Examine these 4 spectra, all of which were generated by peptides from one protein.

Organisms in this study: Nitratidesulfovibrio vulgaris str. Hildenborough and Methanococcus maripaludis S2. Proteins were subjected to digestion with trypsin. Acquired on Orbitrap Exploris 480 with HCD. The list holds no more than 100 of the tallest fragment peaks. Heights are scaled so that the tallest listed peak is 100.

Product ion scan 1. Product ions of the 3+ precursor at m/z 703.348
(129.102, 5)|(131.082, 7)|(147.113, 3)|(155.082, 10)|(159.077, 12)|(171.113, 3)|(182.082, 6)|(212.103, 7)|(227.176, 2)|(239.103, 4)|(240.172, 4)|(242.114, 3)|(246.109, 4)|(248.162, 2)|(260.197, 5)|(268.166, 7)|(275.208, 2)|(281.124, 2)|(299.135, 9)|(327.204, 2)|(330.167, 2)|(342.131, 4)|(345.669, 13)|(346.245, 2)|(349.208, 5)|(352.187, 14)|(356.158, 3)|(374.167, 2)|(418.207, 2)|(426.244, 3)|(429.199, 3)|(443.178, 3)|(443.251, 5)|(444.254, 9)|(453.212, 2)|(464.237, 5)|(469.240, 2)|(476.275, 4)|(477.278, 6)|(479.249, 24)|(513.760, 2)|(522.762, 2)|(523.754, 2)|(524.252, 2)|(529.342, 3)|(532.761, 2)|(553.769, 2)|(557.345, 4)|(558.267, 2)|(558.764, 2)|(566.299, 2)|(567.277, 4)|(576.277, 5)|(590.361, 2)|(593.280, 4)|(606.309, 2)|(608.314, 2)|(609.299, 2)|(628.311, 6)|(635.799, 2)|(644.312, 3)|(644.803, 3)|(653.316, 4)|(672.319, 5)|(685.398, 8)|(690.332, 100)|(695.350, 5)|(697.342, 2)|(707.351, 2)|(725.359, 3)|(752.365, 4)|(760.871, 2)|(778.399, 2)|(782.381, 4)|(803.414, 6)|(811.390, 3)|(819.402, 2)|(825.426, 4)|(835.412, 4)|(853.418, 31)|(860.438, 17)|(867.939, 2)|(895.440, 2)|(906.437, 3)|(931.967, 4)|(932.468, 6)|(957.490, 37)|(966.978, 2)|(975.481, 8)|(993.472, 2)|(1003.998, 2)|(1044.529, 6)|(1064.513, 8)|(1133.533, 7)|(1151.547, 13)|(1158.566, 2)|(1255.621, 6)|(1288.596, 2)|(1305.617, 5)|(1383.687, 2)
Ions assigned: y6 = 690.332, y9 = 957.490, b10 = 853.418, y9 2+ = 479.249, y8 = 860.438, y6 2+ = 345.669, b13 = 1151.547, b2 = 159.077, int. PG = 155.082, int. PNS = 299.135, b12 = 1064.513, y20 2+ = 975.481, a2 = 131.082, int. PN = 212.103, b13-H2O = 1133.533, int. PGI = 268.166, y7 = 803.414, y12 = 1255.621, y10 = 1044.529, b11-H2O = 932.468, y12 2+ = 628.311, y1-H2O = 129.102, b13 2+ = 576.277, y4 = 464.237, y6-H2O = 672.319, b15 = 1305.617, y3 = 349.208, b15 2+ = 653.316, b10-H2O = 835.412, y15-NH3 2+ = 752.365, b9 = 782.381, b13-H2O 2+ = 567.277, y5 = 593.280, int. PED = 342.131, y19 2+ = 931.967, a10 = 825.426, b3 = 246.109, b15-NH3 2+ = 644.803, b15-H2O 2+ = 644.312, y1 = 147.113, int. GI = 171.113, b8 = 725.359, b5-H2O = 356.158, int. PEDT = 443.178, int. SPG = 242.114, y16 2+ = 811.390, y15 2+ = 760.871, b5 = 374.167, y21 2+ = 1003.998, b15-NH3 = 1288.596, precursor-H2O 3+ = 697.342, y11 = 1158.566, b12 2+ = 532.761, y10-H2O 2+ = 513.760, b10-H2O 2+ = 418.207, y10 2+ = 522.762, b12-NH3 2+ = 524.252, int. PNSPG = 453.212, b6-H2O = 469.240, y14 = 1383.687, b8-H2O = 707.351, int. PNS-H2O = 281.124, b12-H2O 2+ = 523.754, y2 = 248.162, y17 2+ = 867.939, y20-NH3 2+ = 966.978
Rank 1: TGSGALTHGAPNSPGIPEDTTK (prob. 99%)

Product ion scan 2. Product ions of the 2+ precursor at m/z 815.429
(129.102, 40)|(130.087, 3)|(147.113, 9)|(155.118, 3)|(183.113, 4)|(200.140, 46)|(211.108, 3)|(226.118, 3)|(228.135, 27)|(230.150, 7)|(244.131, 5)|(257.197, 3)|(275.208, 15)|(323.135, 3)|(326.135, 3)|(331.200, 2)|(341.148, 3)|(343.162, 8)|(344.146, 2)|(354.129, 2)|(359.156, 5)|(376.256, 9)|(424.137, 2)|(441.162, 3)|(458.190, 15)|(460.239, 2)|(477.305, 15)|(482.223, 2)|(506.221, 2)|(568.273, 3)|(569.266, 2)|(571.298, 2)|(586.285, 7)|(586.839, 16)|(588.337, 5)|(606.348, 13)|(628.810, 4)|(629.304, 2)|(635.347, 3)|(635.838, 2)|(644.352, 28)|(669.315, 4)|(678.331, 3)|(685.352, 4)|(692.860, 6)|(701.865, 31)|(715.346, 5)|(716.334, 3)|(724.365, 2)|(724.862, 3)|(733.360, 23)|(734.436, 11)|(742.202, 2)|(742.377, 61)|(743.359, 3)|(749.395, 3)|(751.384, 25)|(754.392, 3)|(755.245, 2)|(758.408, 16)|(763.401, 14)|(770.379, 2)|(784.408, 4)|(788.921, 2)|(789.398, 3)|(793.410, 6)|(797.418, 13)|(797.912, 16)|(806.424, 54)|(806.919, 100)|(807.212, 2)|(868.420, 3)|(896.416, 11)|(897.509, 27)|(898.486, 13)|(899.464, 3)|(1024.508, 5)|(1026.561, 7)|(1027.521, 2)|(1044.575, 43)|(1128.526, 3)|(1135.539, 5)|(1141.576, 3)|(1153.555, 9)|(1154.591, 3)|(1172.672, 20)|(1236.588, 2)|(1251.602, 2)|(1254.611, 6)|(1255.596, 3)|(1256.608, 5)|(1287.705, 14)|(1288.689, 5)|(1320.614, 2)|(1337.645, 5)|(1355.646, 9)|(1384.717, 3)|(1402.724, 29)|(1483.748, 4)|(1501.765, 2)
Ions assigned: precursor-NH3 2+ = 806.919, b12 2+ = 742.377, precursor-H2O 2+ = 806.424, a2 = 200.140, y8 = 1044.575, y1-H2O = 129.102, y11 2+ = 701.865, y11 = 1402.724, y10 2+ = 644.352, y7 = 897.509, b2 = 228.135, b6 = 733.360, y9 = 1172.672, y12 2+ = 758.408, y9 2+ = 586.839, y4 = 477.305, y2 = 275.208, b4 = 458.190, y10 = 1287.705, y5 = 606.348, b7 = 896.416, y6 = 734.436, b11 = 1355.646, y3 = 376.256, y1 = 147.113, b9 = 1153.555, b3 = 343.162, int. TK = 230.150, b5 = 586.285, y8-H2O = 1026.561, b10 = 1254.611, y11-H2O 2+ = 692.860, y5-H2O = 588.337, b8 = 1024.508, b6-H2O = 715.346, b9-H2O = 1135.539, int. DK = 244.131, int. DDK = 359.156, b11-H2O = 1337.645, b12 = 1483.748, y10-H2O 2+ = 635.347, y2-H2O = 257.197, b11 2+ = 678.331, y1-NH3 = 130.087, b5-H2O = 568.273, b3-NH3 = 326.135, b2-NH3 = 211.108, y11-H2O = 1384.717, a7 = 868.420, b4-NH3 = 441.162, int. KETT = 460.239, b10-H2O = 1236.588, int. LDD = 344.146, int. TTK = 331.200, y10-NH3 2+ = 635.838
Rank 1: NLDDKFYKETTKK (prob. 99%)

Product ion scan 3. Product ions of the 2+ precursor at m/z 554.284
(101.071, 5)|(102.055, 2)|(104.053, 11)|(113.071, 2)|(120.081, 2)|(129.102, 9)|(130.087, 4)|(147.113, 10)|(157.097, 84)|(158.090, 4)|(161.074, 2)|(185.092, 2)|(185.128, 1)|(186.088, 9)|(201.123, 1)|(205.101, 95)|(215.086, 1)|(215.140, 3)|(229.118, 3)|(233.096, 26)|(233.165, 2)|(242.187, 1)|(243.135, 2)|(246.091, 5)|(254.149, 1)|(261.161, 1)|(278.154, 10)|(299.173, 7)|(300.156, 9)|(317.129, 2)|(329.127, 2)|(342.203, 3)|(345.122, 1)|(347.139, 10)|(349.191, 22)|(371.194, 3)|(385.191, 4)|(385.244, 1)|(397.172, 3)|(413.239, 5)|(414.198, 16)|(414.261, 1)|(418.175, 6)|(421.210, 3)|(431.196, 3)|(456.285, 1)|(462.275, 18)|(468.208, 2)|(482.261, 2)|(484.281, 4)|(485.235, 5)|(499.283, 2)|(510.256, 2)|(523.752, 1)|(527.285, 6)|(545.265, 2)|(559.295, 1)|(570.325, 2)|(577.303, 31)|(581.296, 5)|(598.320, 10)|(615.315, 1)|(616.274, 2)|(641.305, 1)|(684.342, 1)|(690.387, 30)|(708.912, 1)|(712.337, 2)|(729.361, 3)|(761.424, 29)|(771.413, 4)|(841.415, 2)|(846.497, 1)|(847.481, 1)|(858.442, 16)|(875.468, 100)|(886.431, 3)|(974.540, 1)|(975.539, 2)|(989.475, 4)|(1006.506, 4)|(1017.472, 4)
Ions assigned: y8 = 875.468, a2 = 205.101, y5 = 577.303, y6 = 690.387, y7 = 761.424, b2 = 233.096, y3 = 349.191, y4 = 462.275, y8-NH3 = 858.442, int. NAID = 414.198, Imm-M = 104.053, y2 = 278.154, b3 = 347.139, y1 = 147.113, int. NA = 186.088, y1-H2O = 129.102, int. AID = 300.156, int. NAI = 299.173, b4 = 418.175, int. AIDI = 413.239, int. MN = 246.091, y1-NH3 = 130.087, y9 = 1006.506, y9-NH3 = 989.475, int. DIAM = 431.196, int. ID = 229.118, int. IDI = 342.203, int. MNA = 317.129, b3-H2O = 329.127, int. AI = 185.128, int. ID-CO = 201.123, b2-H2O = 215.086, y5-H2O = 559.295
Rank 1: TMNAIDIAMK (prob. 99%)

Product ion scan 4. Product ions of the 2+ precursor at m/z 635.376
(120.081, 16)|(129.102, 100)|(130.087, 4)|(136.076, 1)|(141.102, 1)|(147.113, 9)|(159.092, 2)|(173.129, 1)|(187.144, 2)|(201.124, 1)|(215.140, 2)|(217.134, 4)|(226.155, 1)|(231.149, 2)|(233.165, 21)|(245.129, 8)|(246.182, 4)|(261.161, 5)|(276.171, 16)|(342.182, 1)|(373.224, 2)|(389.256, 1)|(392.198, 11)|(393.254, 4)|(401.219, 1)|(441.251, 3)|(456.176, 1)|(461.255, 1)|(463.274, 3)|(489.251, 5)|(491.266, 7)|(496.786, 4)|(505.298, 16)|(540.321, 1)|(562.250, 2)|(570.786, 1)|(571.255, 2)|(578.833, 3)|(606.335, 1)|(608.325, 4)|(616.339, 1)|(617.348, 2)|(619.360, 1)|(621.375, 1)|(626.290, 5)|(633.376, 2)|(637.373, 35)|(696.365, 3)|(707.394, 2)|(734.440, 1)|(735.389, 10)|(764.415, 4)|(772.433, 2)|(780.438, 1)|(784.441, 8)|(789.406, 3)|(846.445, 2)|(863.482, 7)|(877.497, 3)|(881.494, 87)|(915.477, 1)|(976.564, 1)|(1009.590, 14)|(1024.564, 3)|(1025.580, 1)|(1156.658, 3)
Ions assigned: y1-H2O = 129.102, y7 = 881.494, y5 = 637.373, a2 = 233.165, Imm-F = 120.081, y8 2+ = 505.298, int. FK = 276.171, y8 = 1009.590, int. FPF = 392.198, int. PFPFFV = 735.389, y1 = 147.113, y6 = 784.441, int. PF = 245.129, int. PFFV = 491.266, int. PFPF = 489.251, b2 = 261.161, int. PF-CO = 217.134, y1-NH3 = 130.087, y3 = 393.254, y2 = 246.182, y8-NH3 2+ = 496.786, y7 2+ = 441.251, y9 = 1156.658, b7 = 877.497, b8 = 1024.564, y9 2+ = 578.833, b5 = 633.376, int. FKP = 373.224, y4 = 540.321, int. KP = 226.155, int. PFP = 342.182, b3 = 389.256
Rank 1: LFKPFPFFVK (prob. 99%)

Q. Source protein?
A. Glutamate-1-semialdehyde 2,1-aminomutase (hemL, Q6M0P5, Methanococcus maripaludis).

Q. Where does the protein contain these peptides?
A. LFKPFPFFVK (31-40), TGSGALTHGAPNSPGIPEDTTK (156-177), NLDDKFYKETTKK (317-329), TMNAIDIAMK (416-425).

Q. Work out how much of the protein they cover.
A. The peptides include 55 of the 427 residues of the protein (13%).